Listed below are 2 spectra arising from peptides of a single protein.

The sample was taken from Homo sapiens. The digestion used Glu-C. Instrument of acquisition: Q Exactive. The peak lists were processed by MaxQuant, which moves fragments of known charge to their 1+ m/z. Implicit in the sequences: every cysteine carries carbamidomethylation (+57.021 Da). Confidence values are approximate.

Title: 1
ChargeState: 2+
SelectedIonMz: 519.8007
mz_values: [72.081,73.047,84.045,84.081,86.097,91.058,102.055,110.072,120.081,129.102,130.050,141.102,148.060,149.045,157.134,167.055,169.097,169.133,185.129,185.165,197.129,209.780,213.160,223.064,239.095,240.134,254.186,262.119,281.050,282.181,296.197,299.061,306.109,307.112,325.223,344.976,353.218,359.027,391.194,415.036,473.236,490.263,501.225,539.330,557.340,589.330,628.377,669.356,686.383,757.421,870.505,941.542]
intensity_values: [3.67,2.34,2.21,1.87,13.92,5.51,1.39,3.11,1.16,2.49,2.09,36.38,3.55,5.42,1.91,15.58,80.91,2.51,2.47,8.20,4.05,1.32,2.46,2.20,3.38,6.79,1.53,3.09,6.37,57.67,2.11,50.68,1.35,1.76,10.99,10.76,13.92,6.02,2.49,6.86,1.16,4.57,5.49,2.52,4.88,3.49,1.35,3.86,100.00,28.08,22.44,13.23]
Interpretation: PALAPVVSRE, near certain
Peaks accounted for: 72.081 (Imm-V), 84.045 (Imm-E-H2O), 86.097 (Imm-L/I), 102.055 (Imm-E), 130.050 (y1-H2O), 141.102 (a2), 148.060 (y1), 157.134 (internal-AL-CO), 169.097 (b2), 169.133 (internal-PV-CO), 185.129 (internal-AL), 197.129 (internal-PV), 254.186 (a3), 282.181 (b3), 296.197 (internal-PVV), 325.223 (a4), 353.218 (b4), 391.194 (y3), 473.236 (y4-NH3), 490.263 (y4), 539.330 (internal-PVVSR), 589.330 (y5), 669.356 (y6-NH3), 686.383 (y6), 757.421 (y7), 870.505 (y8), 941.542 (y9)

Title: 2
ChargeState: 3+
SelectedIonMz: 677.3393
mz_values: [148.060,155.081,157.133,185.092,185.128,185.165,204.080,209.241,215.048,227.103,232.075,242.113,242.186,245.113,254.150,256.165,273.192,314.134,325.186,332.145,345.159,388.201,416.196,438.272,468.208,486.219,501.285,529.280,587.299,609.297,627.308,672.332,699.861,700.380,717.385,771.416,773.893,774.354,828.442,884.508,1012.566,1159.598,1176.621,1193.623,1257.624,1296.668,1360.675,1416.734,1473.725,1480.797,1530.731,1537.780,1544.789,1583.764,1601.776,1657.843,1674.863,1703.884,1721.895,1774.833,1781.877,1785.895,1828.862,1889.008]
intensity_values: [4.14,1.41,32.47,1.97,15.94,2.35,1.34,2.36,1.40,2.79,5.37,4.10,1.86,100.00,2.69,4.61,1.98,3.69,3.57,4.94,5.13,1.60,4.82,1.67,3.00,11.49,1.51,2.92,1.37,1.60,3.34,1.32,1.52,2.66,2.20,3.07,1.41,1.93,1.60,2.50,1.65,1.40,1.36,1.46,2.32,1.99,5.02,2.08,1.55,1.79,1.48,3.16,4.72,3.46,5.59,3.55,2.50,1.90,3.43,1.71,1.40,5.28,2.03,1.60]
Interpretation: AIACLKNLQM[Oxidation]KEQPGSPE, near certain
Peaks accounted for: 148.060 (y1), 155.081 (internal-PG), 157.133 (a2), 185.092 (internal-SP), 185.128 (b2), 204.080 (internal-AC-CO), 227.103 (y2-H2O), 232.075 (internal-AC), 242.113 (internal-PGS), 242.186 (internal-LK), 245.113 (y2), 256.165 (b3), 314.134 (y3-H2O), 332.145 (y3), 345.159 (internal-IAC), 388.201 (a4), 416.196 (b4), 468.208 (y5-H2O), 486.219 (y5), 501.285 (a5), 529.280 (b5), 699.861 (b12-H2O 2+), 771.416 (b7), 884.508 (b8), 1012.566 (b9), 1159.598 (b10), 1416.734 (b12), 1480.797 (b13-CH4SO), 1544.789 (b13), 1721.895 (b16-CH4SO), 1774.833 (y15), 1781.877 (y16-CH4SO), 1785.895 (b16), 1828.862 (y16-NH3)

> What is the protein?
AH receptor-interacting protein (AIP, O00170).

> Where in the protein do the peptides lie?
AIACLKNLQMKEQPGSPE (205-222), PALAPVVSRE (296-305).

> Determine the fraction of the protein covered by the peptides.
covered=28; length=330 residues; coverage=8%